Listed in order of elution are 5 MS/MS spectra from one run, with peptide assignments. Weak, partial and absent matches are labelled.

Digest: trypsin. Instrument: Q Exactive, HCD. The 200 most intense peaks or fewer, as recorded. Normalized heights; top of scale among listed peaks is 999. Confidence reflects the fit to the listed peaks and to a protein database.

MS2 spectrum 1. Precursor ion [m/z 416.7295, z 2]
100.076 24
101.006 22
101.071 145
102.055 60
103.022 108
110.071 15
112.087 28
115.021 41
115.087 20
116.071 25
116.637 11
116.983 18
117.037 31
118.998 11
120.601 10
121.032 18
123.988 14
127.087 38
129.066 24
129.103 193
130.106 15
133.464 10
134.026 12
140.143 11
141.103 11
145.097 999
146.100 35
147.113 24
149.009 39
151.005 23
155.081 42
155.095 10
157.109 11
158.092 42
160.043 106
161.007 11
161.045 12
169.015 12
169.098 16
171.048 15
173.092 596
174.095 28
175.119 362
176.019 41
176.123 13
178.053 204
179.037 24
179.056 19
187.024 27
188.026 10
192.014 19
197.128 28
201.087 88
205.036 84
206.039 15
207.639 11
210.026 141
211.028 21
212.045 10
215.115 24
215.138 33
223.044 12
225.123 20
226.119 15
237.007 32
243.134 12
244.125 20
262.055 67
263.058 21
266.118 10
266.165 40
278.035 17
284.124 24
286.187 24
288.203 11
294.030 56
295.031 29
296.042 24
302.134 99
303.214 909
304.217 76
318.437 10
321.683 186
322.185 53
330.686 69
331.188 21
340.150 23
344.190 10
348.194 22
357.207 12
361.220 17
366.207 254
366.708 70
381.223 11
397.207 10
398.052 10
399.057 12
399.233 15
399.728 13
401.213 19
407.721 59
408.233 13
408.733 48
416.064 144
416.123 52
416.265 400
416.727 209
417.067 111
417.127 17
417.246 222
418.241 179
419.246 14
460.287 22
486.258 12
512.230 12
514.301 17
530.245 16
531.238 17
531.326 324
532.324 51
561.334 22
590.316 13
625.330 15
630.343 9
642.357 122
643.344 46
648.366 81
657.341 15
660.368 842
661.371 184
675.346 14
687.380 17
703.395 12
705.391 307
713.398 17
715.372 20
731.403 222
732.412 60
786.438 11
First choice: TAEDLRK (0.35); alternatively TAEDIRK (0.35); alternatively TAELDRK (0.15)
Peak labels, assuming the first:
147.113 y1
303.214 y2
531.326 y4
266.165 y4++
660.368 y5
330.686 y5++
731.403 y6
366.207 y6++
173.092 b2
302.134 b3
530.245 b5
129.103 y1-H2O
286.187 y2-NH3
514.301 y4-NH3
642.357 y5-H2O
643.344 y5-NH3
321.683 y5-H2O++
713.398 y6-H2O
155.081 b2-H2O
284.124 b3-H2O
512.230 b5-H2O
145.097 a2
407.721 precursor-H2O++
416.727 precursor++
201.087 internal AE
102.055 imm(E)
112.087 imm(R-NH3)
130.106 y1-H2O M+1
146.100 a2 M+1
174.095 b2 M+1
304.217 y2 M+1
322.185 y5-H2O++ M+1
331.188 y5++ M+1
366.708 y6++ M+1
661.371 y5 M+1
732.412 y6 M+1

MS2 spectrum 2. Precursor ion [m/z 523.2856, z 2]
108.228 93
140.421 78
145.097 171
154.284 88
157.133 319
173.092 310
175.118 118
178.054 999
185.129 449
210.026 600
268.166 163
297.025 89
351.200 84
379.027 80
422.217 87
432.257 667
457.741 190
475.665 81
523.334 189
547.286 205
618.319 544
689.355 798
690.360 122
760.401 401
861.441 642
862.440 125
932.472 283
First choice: IATAAADGTVR (0.99)
Peak labels:
175.118 y1
432.257 y4
547.286 y5
618.319 y6
689.355 y7
760.401 y8
861.441 y9
932.472 y10
185.129 b2
422.217 y9-H2O++
457.741 y10-H2O++
268.166 b3-H2O
157.133 a2
145.097 internal AT-CO
173.092 internal AT
690.360 y7 M+1
862.440 y9 M+1

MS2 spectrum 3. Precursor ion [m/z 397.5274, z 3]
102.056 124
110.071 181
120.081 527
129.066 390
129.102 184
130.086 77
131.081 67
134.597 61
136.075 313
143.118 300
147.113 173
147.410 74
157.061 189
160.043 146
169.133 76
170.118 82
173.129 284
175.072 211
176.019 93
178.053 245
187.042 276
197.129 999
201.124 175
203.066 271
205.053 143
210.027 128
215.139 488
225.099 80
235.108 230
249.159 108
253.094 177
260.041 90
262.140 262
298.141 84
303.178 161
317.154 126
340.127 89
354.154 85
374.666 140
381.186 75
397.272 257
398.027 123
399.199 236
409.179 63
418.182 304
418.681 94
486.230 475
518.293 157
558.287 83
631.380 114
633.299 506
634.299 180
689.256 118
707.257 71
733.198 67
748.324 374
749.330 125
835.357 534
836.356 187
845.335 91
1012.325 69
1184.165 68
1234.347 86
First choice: EILSDFSHDK (0.99)
Peak labels:
147.113 y1
262.140 y2
399.199 y3
486.230 y4
633.299 y5
317.154 y5++
748.324 y6
374.666 y6++
835.357 y7
418.182 y7++
129.102 y1-H2O
130.086 y1-NH3
381.186 y3-H2O
235.108 y4-NH3++
409.179 y7-H2O++
102.056 a1
215.139 a2
173.129 internal LS-CO
175.072 internal SD-CO
201.124 internal LS
203.066 internal SD
225.099 internal SH
253.094 internal HD
340.127 internal SHD
110.071 imm(H)
120.081 imm(F)
418.681 y7++ M+1
634.299 y5 M+1
749.330 y6 M+1
836.356 y7 M+1

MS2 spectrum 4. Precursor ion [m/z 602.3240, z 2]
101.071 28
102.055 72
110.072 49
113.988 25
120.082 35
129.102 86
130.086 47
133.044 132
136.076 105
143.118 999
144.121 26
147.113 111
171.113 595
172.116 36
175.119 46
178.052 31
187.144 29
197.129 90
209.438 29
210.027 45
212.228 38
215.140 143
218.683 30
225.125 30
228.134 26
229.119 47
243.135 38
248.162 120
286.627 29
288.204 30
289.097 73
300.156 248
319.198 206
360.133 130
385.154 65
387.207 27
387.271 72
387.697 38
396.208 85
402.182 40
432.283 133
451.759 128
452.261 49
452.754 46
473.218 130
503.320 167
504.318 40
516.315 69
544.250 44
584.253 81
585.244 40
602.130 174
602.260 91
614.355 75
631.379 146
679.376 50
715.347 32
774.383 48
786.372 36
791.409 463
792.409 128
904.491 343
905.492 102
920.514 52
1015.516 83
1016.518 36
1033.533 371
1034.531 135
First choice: AVELC[Carbamidomethyl]QALATK (0.99)
Peak labels:
147.113 y1
248.162 y2
319.198 y3
432.283 y4
503.320 y5
631.379 y6
791.409 y7
396.208 y7++
904.491 y8
452.754 y8++
1033.533 y9
171.113 b2
300.156 b3
129.102 y1-H2O
130.086 y1-NH3
614.355 y6-NH3
774.383 y7-NH3
387.207 y7-H2O++
387.697 y7-NH3++
1015.516 y9-H2O
143.118 a2
215.140 internal EL-CO
225.125 internal EL-H2O
229.119 internal VE
243.135 internal EL
289.097 internal C[Carbamidomethyl]Q
360.133 internal C[Carbamidomethyl]QA
402.182 internal LC[Carbamidomethyl]Q
473.218 internal LC[Carbamidomethyl]QA
101.071 imm(Q)
102.055 imm(E)
133.044 imm(C(cam))
144.121 a2 M+1
172.116 b2 M+1
792.409 y7 M+1
905.492 y8 M+1
1016.518 y9-H2O M+1
1034.531 y9 M+1

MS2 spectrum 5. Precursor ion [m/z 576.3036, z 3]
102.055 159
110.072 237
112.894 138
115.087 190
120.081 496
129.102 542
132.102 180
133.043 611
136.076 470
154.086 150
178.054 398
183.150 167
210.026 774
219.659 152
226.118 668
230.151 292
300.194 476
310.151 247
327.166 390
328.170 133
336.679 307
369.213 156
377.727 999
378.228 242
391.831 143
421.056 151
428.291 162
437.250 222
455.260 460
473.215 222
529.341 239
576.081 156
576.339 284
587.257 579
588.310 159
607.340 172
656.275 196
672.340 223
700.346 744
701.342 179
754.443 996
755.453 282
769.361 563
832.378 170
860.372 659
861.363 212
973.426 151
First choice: TAHYNLC[Carbamidomethyl]LPQTKPAI (0.99)
Peak labels:
132.102 y1
300.194 y3
428.291 y4
529.341 y5
754.443 y7
377.727 y7++
310.151 b3
473.215 b4
587.257 b5
700.346 b6
860.372 b7
369.213 y7-NH3++
832.378 a7
226.118 internal PQ
230.151 internal TK
327.166 internal PQT
455.260 internal PQTK
110.072 imm(H)
133.043 imm(C(cam))
136.076 imm(Y)
328.170 internal PQT M+1
378.228 y7++ M+1
755.453 y7 M+1